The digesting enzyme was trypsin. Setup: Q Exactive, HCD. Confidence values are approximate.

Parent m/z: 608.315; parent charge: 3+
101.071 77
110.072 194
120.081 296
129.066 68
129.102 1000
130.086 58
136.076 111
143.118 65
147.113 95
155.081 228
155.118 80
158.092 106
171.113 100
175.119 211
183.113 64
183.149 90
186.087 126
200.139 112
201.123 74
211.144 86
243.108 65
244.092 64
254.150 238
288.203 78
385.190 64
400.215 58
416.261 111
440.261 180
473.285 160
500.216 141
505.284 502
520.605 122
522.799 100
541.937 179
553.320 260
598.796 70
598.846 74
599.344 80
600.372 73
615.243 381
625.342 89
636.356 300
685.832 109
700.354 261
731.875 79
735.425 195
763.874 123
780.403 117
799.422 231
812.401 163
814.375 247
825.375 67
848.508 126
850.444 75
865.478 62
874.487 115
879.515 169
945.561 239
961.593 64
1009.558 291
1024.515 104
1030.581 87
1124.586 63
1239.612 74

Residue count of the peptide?
Length: 16 residues.

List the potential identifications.
  KAPGVMDN(+0.98)PLVM(+15.99)HQLR, 0.99

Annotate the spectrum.
175.119 y1
288.203 y2
416.261 y3
553.320 y4
700.354 y5
799.422 y6
400.215 y6++
1009.558 y8
505.284 y8++
1124.586 y9
1239.612 y10
685.832 y11++
763.874 y13++
812.401 y14++
541.937 y14+++
200.139 b2
814.375 b8
1024.515 b10
158.092 y1-NH3
636.356 y5-CH4SO
735.425 y6-CH4SO
848.508 y7-CH4SO
945.561 y8-CH4SO
473.285 y8-CH4SO++
731.875 y13-CH4SO++
780.403 y14-CH4SO++
183.113 b2-NH3
254.150 int(PGV)
385.190 int(PGVM)
500.216 int(PGVMD)
615.243 int(PGVMDN(+0.98))
101.071 Q immonium
110.072 H immonium